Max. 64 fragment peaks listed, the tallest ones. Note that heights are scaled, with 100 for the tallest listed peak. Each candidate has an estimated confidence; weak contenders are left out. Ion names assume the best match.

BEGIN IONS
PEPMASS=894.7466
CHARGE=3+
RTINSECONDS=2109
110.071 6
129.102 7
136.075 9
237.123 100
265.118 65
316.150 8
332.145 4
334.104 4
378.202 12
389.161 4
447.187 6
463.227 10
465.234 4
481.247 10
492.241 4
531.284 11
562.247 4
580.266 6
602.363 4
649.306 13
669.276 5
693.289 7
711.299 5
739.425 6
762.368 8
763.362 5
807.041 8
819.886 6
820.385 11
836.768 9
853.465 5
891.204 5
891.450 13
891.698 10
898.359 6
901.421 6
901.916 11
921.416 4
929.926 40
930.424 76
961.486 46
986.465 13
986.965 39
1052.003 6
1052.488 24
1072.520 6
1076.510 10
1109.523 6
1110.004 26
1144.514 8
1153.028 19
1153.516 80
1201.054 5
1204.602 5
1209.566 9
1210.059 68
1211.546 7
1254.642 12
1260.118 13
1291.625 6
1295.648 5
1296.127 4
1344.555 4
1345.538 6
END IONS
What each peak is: y5 (463.227); y6 +W (649.306); y9 +PSK (961.486); y9++ (481.247); y10 +D (1076.510); y11 +K (1204.602); y12 +S (1291.625); y14++ +MT (762.368); y15++ +D (819.886); y16++ +Y (901.421); y17++ +G (929.926); y18++ +I (986.465); y19++ +M (1052.003); y21++ +SD (1153.028); y22++ +L (1209.566); b2 +TY (265.118); b3 +L (378.202); b4 +S (465.234); b5 +D (580.266); b6 +M (711.299); y6-H2O++ (316.150); y17-NH3++ (921.416); y21-NH3++ (1144.514); y22-NH3++ (1201.054); b5-H2O (562.247); b6-H2O (693.289); a2 (237.123); internal SDM (334.104); imm. Y (136.075); y15++ M+1 (820.385); y16++ M+1 (901.916); y17++ M+1 (930.424)
Possible identities: {"TYLSDMIGYDMTSKDPSKWGSSGR": "99%"}
Monoisotopic mass: 2681.2102 Da
Precursor error: +2.9 ppm
Matched intensity: 56%
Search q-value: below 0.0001
Residues whose order the peaks leave open: T1-Y2, M11-T12, P16-K18, G20-R24

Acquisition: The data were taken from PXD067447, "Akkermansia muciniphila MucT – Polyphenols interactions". Derived from Akkermansia muciniphila ATCC BAA-835. Experimental condition: strain: MucT (ATCC BAA-835); material: cells; medium: basal medium; treatment: vehicle control; time: 12 h. Proteolytic enzyme: trypsin. Instrument used: Orbitrap Exploris 480. Fragmentation used: HCD.